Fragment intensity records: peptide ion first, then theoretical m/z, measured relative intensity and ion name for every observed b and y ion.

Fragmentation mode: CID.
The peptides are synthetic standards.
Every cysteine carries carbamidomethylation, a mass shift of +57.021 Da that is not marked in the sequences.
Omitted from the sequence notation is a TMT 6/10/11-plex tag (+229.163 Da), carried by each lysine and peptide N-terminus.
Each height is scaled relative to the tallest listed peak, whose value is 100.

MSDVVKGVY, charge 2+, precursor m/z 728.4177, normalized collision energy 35
peak 361.211 10 b1
peak 448.243 4 b2
peak 559.836 34 b6++
peak 563.270 71 b3
peak 588.347 59 b7++
peak 637.881 100 b8++
peak 662.338 18 b4
peak 761.406 13 b5
peak 794.497 14 y5
peak 893.566 58 y6
peak 1008.593 8 y7
peak 1095.625 20 y8
peak 1118.664 3 b6

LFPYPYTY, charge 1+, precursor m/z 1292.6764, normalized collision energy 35
peak 446.192 2 y3
peak 490.323 61 b2
peak 543.245 28 y4
peak 587.375 8 b3
peak 706.308 8 y5
peak 750.439 100 b4
peak 803.361 36 y6
peak 847.492 3 b5
peak 950.429 60 y7
peak 1010.555 42 b6
peak 1111.603 74 b7

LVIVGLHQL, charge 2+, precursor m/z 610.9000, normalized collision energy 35
peak 260.160 3 y2
peak 343.254 2 b1
peak 397.219 9 y3
peak 442.323 3 b2
peak 481.323 36 b7++
peak 545.353 100 b8++
peak 555.407 7 b3
peak 567.325 3 y5
peak 654.475 7 b4
peak 666.393 3 y6
peak 711.497 10 b5
peak 779.477 2 y7
peak 824.581 36 b6
peak 878.546 2 y8
peak 961.640 13 b7

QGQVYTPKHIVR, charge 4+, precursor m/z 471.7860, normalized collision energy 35
peak 175.119 9 y1
peak 262.669 4 y4++
peak 274.187 7 y2
peak 294.534 2 y5+++
peak 326.885 17 y6+++
peak 358.229 7 b1
peak 360.568 8 y7+++
peak 387.271 6 y3
peak 415.250 31 b2
peak 441.298 10 y5++
peak 447.945 22 y9+++
peak 489.824 75 y6++
peak 490.631 45 y10+++
peak 499.957 11 b9+++
peak 509.638 5 y11+++
peak 524.330 10 y4
peak 537.652 16 b10+++
peak 540.348 44 y7++
peak 543.309 43 b3
peak 570.675 29 b11+++
peak 621.880 100 y8++
peak 642.377 35 b4
peak 671.414 29 y9++
peak 680.903 3 b8++
peak 805.441 6 b5
peak 805.975 2 b10++
peak 906.488 2 b6

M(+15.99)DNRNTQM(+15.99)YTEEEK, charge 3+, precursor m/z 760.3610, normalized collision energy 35
peak 376.276 25 y1
peak 492.233 58 b2
peak 505.318 33 y2
peak 634.361 33 y3
peak 708.316 17 b9++
peak 763.404 8 y4
peak 823.361 25 b11++
peak 864.451 33 y5
peak 887.882 8 b12++
peak 894.425 100 y12++
peak 952.404 25 b13++
peak 1027.515 8 y6

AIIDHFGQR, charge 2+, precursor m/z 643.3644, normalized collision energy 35
peak 301.207 79 b1
peak 303.178 2 y2
peak 360.199 11 y3
peak 390.234 3 b5++
peak 414.291 100 b2
peak 436.722 3 y7++
peak 463.768 3 b6++
peak 492.279 9 b7++
peak 493.264 1 y8++
peak 507.267 16 y4
peak 527.375 79 b3
peak 556.309 24 b8++
peak 759.353 17 y6
peak 779.461 17 b5
peak 872.437 30 y7
peak 926.530 11 b6
peak 983.551 5 b7
peak 985.521 21 y8
peak 1111.610 17 b8

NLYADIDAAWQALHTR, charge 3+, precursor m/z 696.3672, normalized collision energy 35
peak 276.167 19 y2
peak 299.177 2 y5++
peak 344.213 26 b1
peak 363.206 6 y6++
peak 413.226 43 y3
peak 456.246 42 y7++
peak 457.297 38 b2
peak 491.764 21 y8++
peak 526.310 47 y4
peak 527.283 36 y9++
peak 584.797 28 y10++
peak 597.347 100 y5
peak 620.361 70 b3
peak 641.339 26 y11++
peak 725.405 66 y6
peak 734.371 4 y13++
peak 806.425 96 b5
peak 815.902 15 y14++
peak 872.444 15 y15++
peak 906.468 38 b14++
peak 911.485 64 y7
peak 919.509 30 b6
peak 956.991 34 b15++
peak 982.522 23 y8
peak 1034.536 38 b7
peak 1053.559 11 y9
peak 1105.573 23 b8
peak 1168.586 6 y10
peak 1176.610 75 b9
peak 1362.689 4 b10
peak 1674.869 2 b13

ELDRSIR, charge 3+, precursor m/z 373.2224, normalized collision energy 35
peak 175.119 20 y1
peak 266.172 100 y4++
peak 288.203 7 y2
peak 323.685 3 y5++
peak 359.213 26 b1
peak 375.235 7 y3
peak 380.227 27 y6++
peak 415.732 20 b5++
peak 472.297 40 b2
peak 531.336 1 y4
peak 587.324 42 b3

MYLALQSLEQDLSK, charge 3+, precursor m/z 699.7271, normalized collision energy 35
peak 361.211 2 b1
peak 376.276 88 y1
peak 410.242 3 y5++
peak 463.308 100 y2
peak 474.764 3 y6++
peak 524.274 3 b2
peak 531.306 2 y7++
peak 574.822 3 y8++
peak 576.392 26 y3
peak 637.358 9 b3
peak 638.851 4 y9++
peak 691.419 19 y4
peak 708.395 10 b4
peak 819.477 62 y5
peak 821.479 13 b5
peak 948.520 9 y6
peak 949.538 26 b6
peak 1036.570 5 b7
peak 1061.604 1 y7
peak 1148.636 1 y8
peak 1149.654 12 b8
peak 1278.697 8 b9

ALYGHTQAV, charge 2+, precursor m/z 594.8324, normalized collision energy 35
peak 301.207 3 b1
peak 317.182 1 y3
peak 386.221 4 b5++
peak 414.291 4 b2
peak 418.230 2 y4
peak 436.745 9 b6++
peak 500.774 54 b7++
peak 536.293 100 b8++
peak 555.289 2 y5
peak 577.355 9 b3
peak 634.376 3 b4
peak 771.435 11 b5
peak 872.483 8 b6

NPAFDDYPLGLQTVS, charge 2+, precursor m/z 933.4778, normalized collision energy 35
peak 659.371 17 b4
peak 717.414 25 y7
peak 814.467 67 y8
peak 889.425 17 b6
peak 1052.489 100 b7
peak 1262.625 25 b9
peak 1432.731 25 b11